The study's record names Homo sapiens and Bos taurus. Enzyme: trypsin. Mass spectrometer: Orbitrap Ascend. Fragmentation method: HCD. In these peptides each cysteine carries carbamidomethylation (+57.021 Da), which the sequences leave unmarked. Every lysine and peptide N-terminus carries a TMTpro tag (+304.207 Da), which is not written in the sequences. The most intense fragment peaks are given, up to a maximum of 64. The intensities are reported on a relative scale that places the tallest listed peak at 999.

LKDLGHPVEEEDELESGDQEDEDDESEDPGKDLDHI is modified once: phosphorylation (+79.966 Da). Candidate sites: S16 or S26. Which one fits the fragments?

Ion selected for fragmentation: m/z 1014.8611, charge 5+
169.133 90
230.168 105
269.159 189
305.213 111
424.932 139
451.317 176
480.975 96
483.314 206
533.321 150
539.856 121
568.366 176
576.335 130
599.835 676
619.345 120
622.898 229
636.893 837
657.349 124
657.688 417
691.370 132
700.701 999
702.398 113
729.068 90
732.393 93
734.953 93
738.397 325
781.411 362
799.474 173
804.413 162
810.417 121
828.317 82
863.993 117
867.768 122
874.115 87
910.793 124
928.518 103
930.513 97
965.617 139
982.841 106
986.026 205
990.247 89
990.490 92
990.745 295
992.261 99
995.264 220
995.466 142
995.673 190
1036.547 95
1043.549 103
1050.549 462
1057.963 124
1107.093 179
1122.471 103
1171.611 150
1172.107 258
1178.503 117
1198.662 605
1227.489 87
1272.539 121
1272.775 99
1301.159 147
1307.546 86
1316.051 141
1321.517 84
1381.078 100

site: S26 | peptide: LKDLGHPVEEEDELESGDQEDEDDES(ph)EDPGKDLDHI. On the basis of b16^3+ at 810.417, b18^3+ at 867.768 and b18^2+ at 1301.159, the site that fits is S26, not S16.

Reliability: 95%
Runners-up: LKDLGHPVEEEDELES(ph)GDQEDEDDESEDPGKDLDHI 5%
Labelled peaks for the leading candidate: 269.159 = y2; 305.213 = tag ion; 424.932 = b6^3+; 483.314 = b3^2+; 533.321 = b9^3+; 539.856 = b4^2+; 568.366 = b5^2+; 576.335 = b10^3+; 599.835 = y8^2+; 619.345 = b11^3+; 636.893 = b6^2+; 657.349 = y9^2+; 657.688 = b12^3+; 700.701 = b13^3+; 734.953 = b8^2+; 738.397 = b14^3+; 781.411 = b15^3+; 799.474 = b9^2+; 810.417 = b16^3+; 863.993 = b10^2+; 867.768 = b18^3+; 928.518 = b11^2+; 930.513 = int. PGKDLD; 965.617 = b3; 986.026 = b12^2+; 995.264 = precursor-H3PO4^5+; 995.466 = precursor-H3PO4^5+ iso1; 995.673 = precursor-H3PO4^5+ iso2; 1050.549 = b13^2+; 1057.963 = y16-H3PO4^2+; 1107.093 = b14^2+; 1122.471 = y17-H3PO4^2+; 1171.611 = b15^2+; 1172.107 = b15^2+ iso1; 1198.662 = y8; 1272.539 = y20-H3PO4^2+; 1272.775 = b6; 1301.159 = b18^2+; 1316.051 = y21-H3PO4^2+; 1321.517 = y20^2+